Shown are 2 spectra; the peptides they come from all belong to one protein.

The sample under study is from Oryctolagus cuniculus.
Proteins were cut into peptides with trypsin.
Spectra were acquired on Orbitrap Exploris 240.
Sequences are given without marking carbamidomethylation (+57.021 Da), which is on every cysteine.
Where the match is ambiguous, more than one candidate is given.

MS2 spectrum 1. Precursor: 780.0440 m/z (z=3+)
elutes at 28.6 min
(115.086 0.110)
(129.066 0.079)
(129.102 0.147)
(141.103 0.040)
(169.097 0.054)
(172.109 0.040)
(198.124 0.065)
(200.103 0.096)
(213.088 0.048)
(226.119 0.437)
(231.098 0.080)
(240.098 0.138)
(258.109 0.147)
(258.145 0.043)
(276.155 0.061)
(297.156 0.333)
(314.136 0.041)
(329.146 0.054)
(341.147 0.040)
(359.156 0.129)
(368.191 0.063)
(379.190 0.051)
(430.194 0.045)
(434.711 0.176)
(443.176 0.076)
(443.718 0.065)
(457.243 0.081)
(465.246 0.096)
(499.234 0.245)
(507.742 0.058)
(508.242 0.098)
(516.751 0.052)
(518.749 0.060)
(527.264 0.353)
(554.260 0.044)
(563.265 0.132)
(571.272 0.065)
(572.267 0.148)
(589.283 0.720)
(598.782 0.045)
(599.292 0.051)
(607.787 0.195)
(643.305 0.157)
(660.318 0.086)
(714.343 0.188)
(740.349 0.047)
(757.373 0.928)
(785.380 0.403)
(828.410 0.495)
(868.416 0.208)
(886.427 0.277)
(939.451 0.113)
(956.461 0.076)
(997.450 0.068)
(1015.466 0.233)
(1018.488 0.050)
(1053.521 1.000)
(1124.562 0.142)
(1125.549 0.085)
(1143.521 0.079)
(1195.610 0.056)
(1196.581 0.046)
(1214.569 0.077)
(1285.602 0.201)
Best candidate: KAEGAADAATEQAAPQAPAPSEEK
Chance of being right: 0.99
Interpreted peaks: 276.155 y2 +EK, 589.283 y5 +PSE, 660.318 y6 +A, 757.373 y7 +P, 379.190 y7(2+), 828.410 y8 +A, 956.461 y9 +Q, 1053.521 y10 +P, 527.264 y10(2+), 1124.562 y11 +A, 457.243 b5, 643.305 b7 +AD, 714.343 b8 +A, 785.380 b9 +A, 886.427 b10 +T, 443.718 b10(2+), 1015.466 b11 +E, 508.242 b11(2+), 1143.521 b12 +Q, 572.267 b12(2+), 1214.569 b13 +A, 607.787 b13(2+), 1285.602 b14 +A, 129.102 y1-H2O, 258.145 y2-H2O, 571.272 y5-H2O, 740.349 y7-NH3, 939.451 y9-NH3, 518.749 y10-NH3(2+), 368.191 b4-H2O, 868.416 b10-H2O, 434.711 b10-H2O(2+), 997.450 b11-H2O, 499.234 b11-H2O(2+), 563.265 b12-H2O(2+), 598.782 b13-H2O(2+), 129.066 int GA, 141.103 int AP-CO, 169.097 int AP, 172.109 int QA-CO, 198.124 int PQ-CO, 200.103 int QA, 213.088 int TE-H2O, 226.119 int PQ, 231.098 int TE, 240.098 int EQ-H2O, 258.109 int EQ, 297.156 int APQ, 314.136 int PSE, 329.146 int EQA, 341.147 int TEQ-H2O, 359.156 int TEQ, 430.194 int ATEQ, 443.176 int PSEE, 465.246 int PQAPA

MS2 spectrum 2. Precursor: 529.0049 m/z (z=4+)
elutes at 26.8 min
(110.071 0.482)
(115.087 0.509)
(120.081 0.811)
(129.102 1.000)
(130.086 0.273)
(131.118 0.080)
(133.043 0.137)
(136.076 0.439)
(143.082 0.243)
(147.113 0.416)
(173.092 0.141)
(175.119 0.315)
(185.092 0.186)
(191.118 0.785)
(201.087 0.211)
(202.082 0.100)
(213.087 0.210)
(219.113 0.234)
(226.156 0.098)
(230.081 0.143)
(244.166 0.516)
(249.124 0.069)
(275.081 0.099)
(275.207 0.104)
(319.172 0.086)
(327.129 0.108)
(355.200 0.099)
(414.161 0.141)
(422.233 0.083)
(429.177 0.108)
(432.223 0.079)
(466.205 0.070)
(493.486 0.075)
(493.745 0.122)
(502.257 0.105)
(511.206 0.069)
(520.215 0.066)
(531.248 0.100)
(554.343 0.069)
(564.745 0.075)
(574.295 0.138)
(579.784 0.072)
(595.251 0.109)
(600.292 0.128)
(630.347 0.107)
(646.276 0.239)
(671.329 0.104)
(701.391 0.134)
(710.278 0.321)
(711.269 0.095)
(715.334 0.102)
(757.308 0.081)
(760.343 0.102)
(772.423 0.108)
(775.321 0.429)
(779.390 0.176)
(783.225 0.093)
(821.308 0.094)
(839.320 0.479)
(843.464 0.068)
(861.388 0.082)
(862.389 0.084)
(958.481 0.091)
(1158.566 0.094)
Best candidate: AAPDNSPSSKAEDAAAKEEPK
Chance of being right: 0.99
Interpreted peaks: 147.113 y1 +K, 244.166 y2 +P, 502.257 y4 +EE, 630.347 y5 +K, 701.391 y6 +A, 772.423 y7 +A, 843.464 y8 +A, 422.233 y8(2+), 958.481 y9 +D, 1158.566 y11 +AE, 579.784 y11(2+), 779.390 y15(2+), 493.486 y19(4+), 143.082 b2 +AA, 129.102 y1-H2O, 130.086 y1-NH3, 226.156 y2-H2O, 355.200 y3-H2O, 862.389 b18-NH3(2+), 115.087 a2, 327.129 int PDN, 414.161 int PDNS
Probable co-eluting peptide: AFEDEM(+15.99)SGR, charge 2, m/z 529.21; its peaks: 175.119 y1, 219.113 b2, 319.172 y3, 466.205 y4, 595.251 y5, 710.278 y6, 839.320 y7

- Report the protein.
  Neuromodulin (GAP43, A0A5F9CXN2).

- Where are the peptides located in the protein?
  KAEGAADAATEQAAPQAPAPSEEK (288-311), AAPDNSPSSKAEDAAAKEEPK (323-343).

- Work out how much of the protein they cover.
  Coverage: 45 of 410 residues, 11%.